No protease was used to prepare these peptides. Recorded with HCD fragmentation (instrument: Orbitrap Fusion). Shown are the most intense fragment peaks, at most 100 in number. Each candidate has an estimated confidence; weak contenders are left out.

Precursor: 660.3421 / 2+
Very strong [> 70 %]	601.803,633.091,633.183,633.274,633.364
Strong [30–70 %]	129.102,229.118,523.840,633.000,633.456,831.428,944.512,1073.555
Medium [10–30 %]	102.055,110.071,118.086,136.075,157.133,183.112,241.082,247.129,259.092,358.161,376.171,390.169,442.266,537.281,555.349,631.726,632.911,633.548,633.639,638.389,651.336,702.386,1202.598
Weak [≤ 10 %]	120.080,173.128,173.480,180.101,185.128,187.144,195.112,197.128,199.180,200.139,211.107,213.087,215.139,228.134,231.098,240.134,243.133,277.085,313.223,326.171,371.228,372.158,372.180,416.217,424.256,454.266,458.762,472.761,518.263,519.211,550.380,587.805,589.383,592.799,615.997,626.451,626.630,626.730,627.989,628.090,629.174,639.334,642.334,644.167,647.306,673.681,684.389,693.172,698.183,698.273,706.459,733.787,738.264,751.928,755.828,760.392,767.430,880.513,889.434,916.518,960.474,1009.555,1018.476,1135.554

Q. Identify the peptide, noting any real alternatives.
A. ALKELM(+15.99)EIEEV [almost certain, 99%]

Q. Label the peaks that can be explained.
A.
imm. E 102.055
y1+ 118.086
a2+ 157.133
b2+ 185.128
y2-H2O+ 229.118
y2+ 247.129
b3+ 313.223
y3-H2O+ 358.161
internal LKE 371.228
internal ELM(+15.99)-H2O 372.158
y3+ 376.171
internal ELM(+15.99) 390.169
b7++ 416.217
b4-H2O+ 424.256
b4+ 442.266
b8++ 472.761
internal KELM(+15.99) 518.263
internal ELM(+15.99)E 519.211
b9++ 537.281
b5+ 555.349
b10-H2O++ 592.799
b10++ 601.803
b6-CH4SO+ 638.389
p-H2O++ 651.336
b6+ 702.386
b7-CH4SO+ 767.430
b7+ 831.428
b8-CH4SO+ 880.513
a8+ 916.518
b8+ 944.512
b9-CH4SO+ 1009.555
b9+ 1073.555
y9+ 1135.554
b10+ 1202.598

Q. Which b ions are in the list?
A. b2, b3, b4, b5, b6, b7, b8, b9 and b10.